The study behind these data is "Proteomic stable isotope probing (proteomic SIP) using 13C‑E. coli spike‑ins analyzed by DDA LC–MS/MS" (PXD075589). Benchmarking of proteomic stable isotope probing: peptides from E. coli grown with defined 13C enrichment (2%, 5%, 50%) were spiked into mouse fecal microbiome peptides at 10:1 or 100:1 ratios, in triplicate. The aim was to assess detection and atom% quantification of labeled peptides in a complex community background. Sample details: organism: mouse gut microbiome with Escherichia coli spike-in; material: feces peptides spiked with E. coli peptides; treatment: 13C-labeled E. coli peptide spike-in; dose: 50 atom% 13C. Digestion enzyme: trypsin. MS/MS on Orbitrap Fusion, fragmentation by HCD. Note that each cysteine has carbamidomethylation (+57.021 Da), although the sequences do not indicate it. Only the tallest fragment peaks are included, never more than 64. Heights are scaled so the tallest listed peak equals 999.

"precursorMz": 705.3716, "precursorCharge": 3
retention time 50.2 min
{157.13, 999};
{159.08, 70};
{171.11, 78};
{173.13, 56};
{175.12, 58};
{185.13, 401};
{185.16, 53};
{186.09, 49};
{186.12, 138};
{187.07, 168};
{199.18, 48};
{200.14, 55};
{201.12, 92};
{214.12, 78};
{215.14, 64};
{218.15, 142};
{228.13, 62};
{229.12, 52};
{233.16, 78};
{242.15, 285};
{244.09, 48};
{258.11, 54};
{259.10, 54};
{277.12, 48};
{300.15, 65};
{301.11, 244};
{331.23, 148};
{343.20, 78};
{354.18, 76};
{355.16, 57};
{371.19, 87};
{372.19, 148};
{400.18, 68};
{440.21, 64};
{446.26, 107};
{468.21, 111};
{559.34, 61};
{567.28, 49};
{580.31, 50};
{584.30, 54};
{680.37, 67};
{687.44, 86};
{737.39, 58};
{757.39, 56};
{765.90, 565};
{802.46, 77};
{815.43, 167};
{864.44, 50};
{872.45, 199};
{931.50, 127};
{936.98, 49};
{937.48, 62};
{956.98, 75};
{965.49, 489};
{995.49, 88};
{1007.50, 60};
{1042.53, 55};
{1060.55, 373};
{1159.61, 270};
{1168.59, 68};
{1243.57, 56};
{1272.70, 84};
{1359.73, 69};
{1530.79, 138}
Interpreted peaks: [(157.13, "a(2)"), (159.08, "internal GE-CO"), (171.11, "internal LG"), (185.13, "b(2)"), (186.12, "internal NV-CO"), (187.07, "internal GE"), (200.14, "y(2)-H2O"), (201.12, "y(2)-NH3"), (214.12, "internal NV"), (218.15, "y(2)"), (229.12, "internal VE"), (242.15, "b(3)"), (244.09, "internal EN"), (259.10, "internal GNS"), (300.15, "internal LGE"), (301.11, "internal GEN"), (331.23, "y(3)"), (343.20, "a(4)"), (371.19, "b(4)"), (372.19, "internal GNSL"), (400.18, "internal GENV"), (446.26, "y(4)"), (468.21, "b(5)-NH3"), (559.34, "y(5)"), (567.28, "b(6)-NH3"), (580.31, "y(10)(2+)"), (584.30, "b(6)"), (680.37, "y(12)(2+)"), (687.44, "y(6)"), (737.39, "y(13)(2+)"), (757.39, "y(14)-NH3(2+)"), (765.90, "y(14)(2+)"), (802.46, "y(7)"), (815.43, "y(15)(2+)"), (872.45, "y(16)(2+)"), (931.50, "y(8)"), (936.98, "y(17)(2+)"), (937.48, "b(10)-H2O"), (956.98, "y(18)-NH3(2+)"), (965.49, "y(18)(2+)"), (1042.53, "y(9)-H2O"), (1060.55, "y(9)"), (1159.61, "y(10)"), (1272.70, "y(11)"), (1359.73, "y(12)"), (1530.79, "y(14)")]
Likeliest peptide: ALGENVGNSLVEEDKIDLAK
Posterior probability: 99%
Observed mass: 2113.093 Da; Residues the ladder does not order: A1-L2, A19-K20